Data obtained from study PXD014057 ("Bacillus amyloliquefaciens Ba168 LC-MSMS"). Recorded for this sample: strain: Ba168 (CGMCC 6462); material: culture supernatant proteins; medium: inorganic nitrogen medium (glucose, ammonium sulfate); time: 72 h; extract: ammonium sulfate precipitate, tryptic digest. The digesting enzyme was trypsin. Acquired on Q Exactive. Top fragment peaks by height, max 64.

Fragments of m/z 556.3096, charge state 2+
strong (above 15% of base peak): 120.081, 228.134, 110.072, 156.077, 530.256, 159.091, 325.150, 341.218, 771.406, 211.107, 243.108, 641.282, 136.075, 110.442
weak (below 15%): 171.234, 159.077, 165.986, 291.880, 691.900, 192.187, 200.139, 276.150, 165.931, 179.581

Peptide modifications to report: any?
No, nothing to report.

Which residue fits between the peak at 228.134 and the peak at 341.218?
Gap: 113.084 | Match: leucine or isoleucine (L/I) | Residue mass: 113.084

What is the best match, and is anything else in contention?
LNLLQSTVSH, 99%

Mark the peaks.
228.134	b2
110.072	Imm-H
156.077	y1
530.256	y5
341.218	b3
771.406	y7
211.107	b2-NH3
243.108	y2
641.282	y6-NH3
200.139	a2

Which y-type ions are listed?
y1, y2, y5 and y7.

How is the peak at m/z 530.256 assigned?
mz=530.256; ion=y5; description=the last 5 residues (STVSH), charge 1+

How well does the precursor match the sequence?
Error +1.2 ppm vs. calculated m/z 556.3089.